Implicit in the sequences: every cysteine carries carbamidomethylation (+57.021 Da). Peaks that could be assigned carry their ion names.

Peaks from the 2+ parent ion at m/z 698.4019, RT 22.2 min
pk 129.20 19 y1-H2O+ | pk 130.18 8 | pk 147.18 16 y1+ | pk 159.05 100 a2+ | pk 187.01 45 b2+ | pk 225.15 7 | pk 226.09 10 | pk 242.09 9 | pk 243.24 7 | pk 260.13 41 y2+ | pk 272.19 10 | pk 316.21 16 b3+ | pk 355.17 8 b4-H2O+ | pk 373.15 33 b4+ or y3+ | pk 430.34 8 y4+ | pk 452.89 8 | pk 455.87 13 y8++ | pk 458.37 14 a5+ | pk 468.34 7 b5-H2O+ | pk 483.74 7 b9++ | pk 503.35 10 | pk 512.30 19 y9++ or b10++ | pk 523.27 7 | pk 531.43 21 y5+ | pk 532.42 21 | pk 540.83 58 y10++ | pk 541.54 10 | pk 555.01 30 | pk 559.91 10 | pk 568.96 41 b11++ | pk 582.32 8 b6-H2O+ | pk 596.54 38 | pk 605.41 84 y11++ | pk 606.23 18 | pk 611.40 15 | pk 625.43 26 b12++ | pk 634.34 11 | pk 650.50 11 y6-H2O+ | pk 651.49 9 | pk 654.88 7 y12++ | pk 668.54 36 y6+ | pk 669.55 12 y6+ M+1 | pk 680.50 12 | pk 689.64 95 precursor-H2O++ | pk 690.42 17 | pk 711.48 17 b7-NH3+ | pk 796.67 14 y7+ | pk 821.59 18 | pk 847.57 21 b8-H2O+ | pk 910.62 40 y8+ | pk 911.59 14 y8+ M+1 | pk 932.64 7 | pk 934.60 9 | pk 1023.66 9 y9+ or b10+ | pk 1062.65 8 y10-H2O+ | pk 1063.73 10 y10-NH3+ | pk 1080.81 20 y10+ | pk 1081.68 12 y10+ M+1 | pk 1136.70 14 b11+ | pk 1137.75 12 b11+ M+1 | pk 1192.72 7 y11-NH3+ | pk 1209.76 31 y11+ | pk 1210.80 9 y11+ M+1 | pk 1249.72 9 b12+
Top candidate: SVEGINKHTGILK (confidence 99%)
Mods: none
Molecular formula: C61H106N18O19
Calculated mass: 1394.7882 Da
Mass error: +0.8 ppm
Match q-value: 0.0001
Residues the ladder does not order: G4-I5, G10-I11

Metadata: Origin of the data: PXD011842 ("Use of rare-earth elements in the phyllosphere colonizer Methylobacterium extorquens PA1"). The sample was sourced from Methylorubrum extorquens PA1. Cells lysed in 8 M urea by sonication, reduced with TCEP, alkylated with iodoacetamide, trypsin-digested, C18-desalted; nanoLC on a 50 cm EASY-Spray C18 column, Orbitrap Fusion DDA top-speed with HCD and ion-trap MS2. Proteins were digested with trypsin. Fragment spectra were generated by HCD and measured on Orbitrap Fusion. Low-resolution MS/MS; allow 0.5 m/z on fragment masses.